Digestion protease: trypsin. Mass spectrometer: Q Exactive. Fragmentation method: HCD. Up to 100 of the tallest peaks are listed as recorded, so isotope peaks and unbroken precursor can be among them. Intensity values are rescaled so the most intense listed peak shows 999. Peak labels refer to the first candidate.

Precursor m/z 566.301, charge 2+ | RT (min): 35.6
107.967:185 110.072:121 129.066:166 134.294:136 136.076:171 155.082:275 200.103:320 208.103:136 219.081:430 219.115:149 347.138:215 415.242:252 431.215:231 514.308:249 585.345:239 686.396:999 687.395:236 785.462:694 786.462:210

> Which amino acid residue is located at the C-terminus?
Arginine (R).

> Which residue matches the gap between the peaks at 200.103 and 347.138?
The gap comes to 147.035. The residue that fits is methionine (M) with oxidation, residue mass 147.035.

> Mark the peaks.
y3 +AYR[Label:13C(6)]	415.24
y4 +V	514.31
y5 +A	585.35
y6 +T	686.40
y7 +V	785.46
b2 +GA	129.07
b3 +A	200.10
b4 +M[Oxidation]	347.14
AM[Oxidation] internal	219.08
imm(Y)	136.08
y6 isotope	687.40
y7 isotope	786.46

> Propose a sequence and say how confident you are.
GAAM[Oxidation]VTAVAYR[Label:13C(6)] (almost certain)

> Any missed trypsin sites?
No, none.

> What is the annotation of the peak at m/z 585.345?
m/z 585.345 is y5: the last 5 residues (AVAYR), charge 1+.

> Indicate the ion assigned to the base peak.
The m/z 686.396 peak is y6, meaning the last 6 residues (TAVAYR), charge 1+.